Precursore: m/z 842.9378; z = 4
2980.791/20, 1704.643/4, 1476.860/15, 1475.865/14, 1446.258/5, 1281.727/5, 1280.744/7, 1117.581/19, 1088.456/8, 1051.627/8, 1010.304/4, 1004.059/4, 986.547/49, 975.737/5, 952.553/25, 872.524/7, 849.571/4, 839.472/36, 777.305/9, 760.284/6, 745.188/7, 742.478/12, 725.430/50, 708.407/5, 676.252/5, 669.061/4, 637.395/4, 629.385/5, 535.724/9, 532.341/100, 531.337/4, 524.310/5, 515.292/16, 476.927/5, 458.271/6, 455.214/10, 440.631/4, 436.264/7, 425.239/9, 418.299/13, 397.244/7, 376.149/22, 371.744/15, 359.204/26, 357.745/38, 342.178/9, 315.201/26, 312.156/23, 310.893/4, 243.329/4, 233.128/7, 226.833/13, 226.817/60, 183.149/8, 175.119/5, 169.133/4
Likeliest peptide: [TMTpro]-INPIEDMPYDENGTPVDIVLNPLGVPSR [0.99]
Modifications: a TMTpro tag on the N-terminus
Monoisotopic mass: 3367.7294 Da
Precursor error: -2.2 ppm
Precursor neutral mass: 3367.722 Da
Residues whose order the peaks leave open: P3-I4, E5-D6, P8-T14, P15-I18, P22-L23, P26-S27
Ion assignments:
2980.791/20 "?", 1704.643/4 "?", 1476.860/15 "y14+ 13C", 1475.865/14 "y14+", 1446.258/5 "?", 1281.727/5 "?", 1280.744/7 "?", 1117.581/19 "b7+", 1088.456/8 "?", 1051.627/8 "y10+", 1010.304/4 "?", 1004.059/4 "?", 986.547/49 "b6+", 975.737/5 "?", 952.553/25 "y9+", 872.524/7 "?", 849.571/4 "?", 839.472/36 "y8+", 777.305/9 "?", 760.284/6 "?", 745.188/7 "?", 742.478/12 "b4+", 725.430/50 "y7+", 708.407/5 "y7-NH3+", 676.252/5 "internal-PYDENG", 669.061/4 "?", 637.395/4 "internal-PVDIVL", 629.385/5 "?", 535.724/9 "?", 532.341/100 "b2+", 531.337/4 "?", 524.310/5 "internal-PVDIV", 515.292/16 "y5+", 476.927/5 "?", 458.271/6 "y4+", 455.214/10 "internal-PIED", 440.631/4 "?", 436.264/7 "?", 425.239/9 "internal-PVDI", 418.299/13 "b1+", 397.244/7 "?", 376.149/22 "internal-PYD", 371.744/15 "?", 359.204/26 "y3+", 357.745/38 "?", 342.178/9 "y3-NH3+", 315.201/26 "?", 312.156/23 "internal-PVD", 310.893/4 "?", 243.329/4 "?", 233.128/7 "?", 226.833/13 "?", 226.817/60 "?", 183.149/8 "?", 175.119/5 "y1+", 169.133/4 "?"

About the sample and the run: enzyme=trypsin. The instrument used was Orbitrap Fusion Lumos.